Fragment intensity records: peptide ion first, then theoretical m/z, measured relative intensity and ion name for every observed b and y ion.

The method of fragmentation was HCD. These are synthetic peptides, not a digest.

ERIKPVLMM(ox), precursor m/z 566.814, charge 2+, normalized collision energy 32
166.0532;100[y1] 286.1510;7[b2] 297.0937;78[y2]
312.6950;1[b5²⁺] 362.2292;8[b6²⁺] 399.2350;5[b3]
410.1778;14[y3] 418.7713;28[b7²⁺] 484.2915;27[b8²⁺]
502.2932;9[y8²⁺] 527.3300;41[b4] 606.2990;14[y5]
624.3828;2[b5] 723.4512;44[b6] 734.3939;1[y6]
836.5353;69[b7] 847.4780;2[y7] 967.5757;30[b8]

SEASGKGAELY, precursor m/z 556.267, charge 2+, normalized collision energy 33
182.0812;85[y1] 217.0819;100[b2] 288.1190;18[b3]
295.1652;19[y2] 375.1510;2[b4] 409.1880;3[b9²⁺]
560.2675;5[b6] 617.2889;5[b7] 680.3614;4[y6]
688.3260;11[b8] 737.3828;17[y7] 817.3687;57[b9]
824.4149;28[y8] 895.4520;58[y9] 930.4527;17[b10]

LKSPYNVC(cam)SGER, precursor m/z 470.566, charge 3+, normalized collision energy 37
175.1190;31[y1] 181.0951;1[y3²⁺] 242.1863;12[b2]
304.1616;4[y2] 304.6265;4[y5²⁺] 329.2183;7[b3]
361.1830;22[y3] 401.7265;1[b7²⁺] 426.2711;2[b4]
448.2150;77[y4] 541.2402;2[y9²⁺] 589.3344;4[b5]
608.2457;100[y5] 618.2899;2[b11²⁺] 703.3774;9[b6]
707.3141;19[y6] 802.4457;1[b7] 821.3571;11[y7]
984.4203;5[y8] 1081.4731;1[y9]

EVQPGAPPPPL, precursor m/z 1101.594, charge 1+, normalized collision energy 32
229.1547;13[y2] 326.2074;54[y3] 357.1768;2[b3]
423.2602;42[y4] 454.2296;2[b4] 520.3130;100[y5]
582.2882;3[b6] 679.3409;2[b7] 745.4243;7[y8]
776.3937;1[b8]

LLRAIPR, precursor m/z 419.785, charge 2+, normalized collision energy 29
175.1190;73[y1] 227.1754;4[b2] 272.1717;26[y2]
383.2765;3[b3] 385.2558;10[y3] 454.3136;45[b4]
456.2929;23[y4] 567.3977;100[b5] 664.4504;18[b6]

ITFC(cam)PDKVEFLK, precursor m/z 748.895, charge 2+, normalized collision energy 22
147.1128;28[y1] 215.1390;20[b2] 260.1969;15[y2]
362.2074;3[b3] 407.2653;18[y3] 488.2791;2[y8²⁺]
522.2381;20[b4] 536.3079;7[y4] 545.7655;2[b9²⁺]
568.2944;32[y9²⁺] 619.2908;10[b5] 635.3763;5[y5]
641.8287;100[y10²⁺] 675.8417;6[b11²⁺] 692.3525;67[y11²⁺]
734.3178;10[b6] 763.4713;13[y6] 862.4128;2[b7]
878.4982;2[y7] 961.4811;4[b8] 975.5510;63[y8]
1090.5238;15[b9] 1135.5817;21[y9] 1237.5922;16[b10]
1282.6500;18[y10] 1350.6763;21[b11] 1383.6978;2[y11]

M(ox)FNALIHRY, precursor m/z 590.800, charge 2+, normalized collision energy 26
182.0812;21[y1] 295.1111;49[b2] 338.1823;45[y2]
386.7269;3[y6²⁺] 409.1540;32[b3] 443.7483;19[y7²⁺]
475.2412;98[y3] 480.1911;47[b4] 500.2633;36[b8²⁺]
517.2825;12[y8²⁺] 588.3253;100[y4] 593.2752;31[b5]
701.4093;63[y5] 706.3593;10[b6] 772.4464;63[y6]
843.4182;15[b7] 886.4894;97[y7] 1033.5577;13[y8]

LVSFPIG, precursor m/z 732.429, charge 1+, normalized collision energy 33
189.1234;5[y2] 213.1598;22[b2] 286.1761;100[y3]
300.1918;18[b3] 433.2445;10[y4] 447.2602;1[b4]
544.3130;1[b5]

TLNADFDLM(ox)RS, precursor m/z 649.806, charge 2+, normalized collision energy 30
106.0499;1[y1] 215.1390;91[b2] 262.1510;16[y2]
329.1819;35[b3] 392.6866;3[y6²⁺] 400.2191;11[b4]
409.1864;15[y3] 450.2000;1[y7²⁺] 485.7186;1[y8²⁺]
515.2460;6[b5] 522.2704;29[y4] 542.7401;4[y9²⁺]
599.2820;3[y10²⁺] 637.2974;41[y5] 784.3658;56[y6]
899.3928;68[y7] 970.4299;46[y8] 1084.4728;100[y9]
1197.5569;1[y10]

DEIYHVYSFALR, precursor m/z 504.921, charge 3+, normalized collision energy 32
175.1190;24[y1] 180.1237;1[y3²⁺] 245.0768;71[b2]
253.6579;4[y4²⁺] 288.2030;15[y2] 329.6452;1[b5²⁺]
358.1609;6[b3] 359.2401;42[y3] 379.1794;1[b6²⁺]
496.7693;100[y8²⁺] 506.3085;35[y4] 578.3009;45[y9²⁺]
593.3406;68[y5] 634.8430;34[y10²⁺] 658.2831;11[b5]
699.3643;3[y11²⁺] 756.4039;99[y6] 855.4723;83[y7]
920.4149;2[b7] 992.5312;16[y8] 1155.5946;2[y9]

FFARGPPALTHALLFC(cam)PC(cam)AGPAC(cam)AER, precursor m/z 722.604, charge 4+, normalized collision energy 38
175.1190;39[y1] 295.1441;5[b2] 352.1632;10[y6²⁺]
375.1987;6[y3] 380.6740;8[y7²⁺] 522.2823;5[b4]
529.7927;4[b10²⁺] 535.2293;13[y4] 544.7343;9[y10²⁺]
598.3222;38[b11²⁺] 606.2664;14[y5] 633.8408;100[b12²⁺]
690.3828;68[b13²⁺] 703.3192;38[y6] 746.9248;35[b14²⁺]
760.3406;55[y7] 820.4590;12[b15²⁺] 831.3777;35[y8]
844.4464;9[b8] 957.5305;11[b9] 991.4084;12[y9]
1058.5781;20[b10] 1064.5345;7[b19²⁺] 1088.4612;16[y10]
1266.6742;4[b12]